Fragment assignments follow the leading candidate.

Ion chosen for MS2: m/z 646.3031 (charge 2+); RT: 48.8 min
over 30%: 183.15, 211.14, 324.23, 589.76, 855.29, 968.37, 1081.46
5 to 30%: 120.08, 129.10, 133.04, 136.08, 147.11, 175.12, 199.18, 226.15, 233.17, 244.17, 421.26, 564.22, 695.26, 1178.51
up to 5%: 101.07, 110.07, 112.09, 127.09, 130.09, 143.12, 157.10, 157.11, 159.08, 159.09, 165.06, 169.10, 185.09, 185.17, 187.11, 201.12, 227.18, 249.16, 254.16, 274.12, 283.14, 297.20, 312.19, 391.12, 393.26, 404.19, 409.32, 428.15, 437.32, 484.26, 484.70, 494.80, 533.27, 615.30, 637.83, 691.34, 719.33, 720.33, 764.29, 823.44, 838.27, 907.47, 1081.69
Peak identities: 112.09 imm(R-NH3); 133.04 imm(C(cam)); 157.11 y1-H2O+; 175.12 y1+; 183.15 a2+; 199.18 int II-CO; 211.14 b2+; 227.18 int II; 274.12 int IC[+57.0215]; 324.23 b3+; 404.19 y3+; 409.32 a4+; 428.15 y6++; 437.32 b4+; 484.26 int PIIC[+57.0215]; 484.70 y7++; 564.22 y4+; 589.76 y9++; 615.30 int PIIC[+57.0215]M; 695.26 y5+; 838.27 y6-NH3+; 855.29 y6+; 968.37 y7+; 1081.46 y8+; 1178.51 y9+
Shortlist:
  IPIIC[+57.0215]MC[+57.0215]NDR | 99%
Molecular formula: C52H90N16O16S3
Theoretical neutral mass: 1290.5883 Da
Precursor mass error: +2.6 ppm
Share of listed intensity explained: 76%
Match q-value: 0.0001
Protein match: Replication factor C subunit 1 (Rfc1, P35601)
Protein's organism: Mus musculus
Residues the ladder does not order: N8-D9

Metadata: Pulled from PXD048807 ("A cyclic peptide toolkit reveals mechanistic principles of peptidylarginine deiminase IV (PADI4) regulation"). The biological source of the sample is Mus musculus. Conditions of this sample: strain: E14 mouse embryonic stem cells; material: cell lysate; genotype: stable expression of human PADI4; extract: cyclic peptide pull-down. Proteolysis was carried out with trypsin. Peptides were fragmented with HCD and the spectra were recorded on Q Exactive.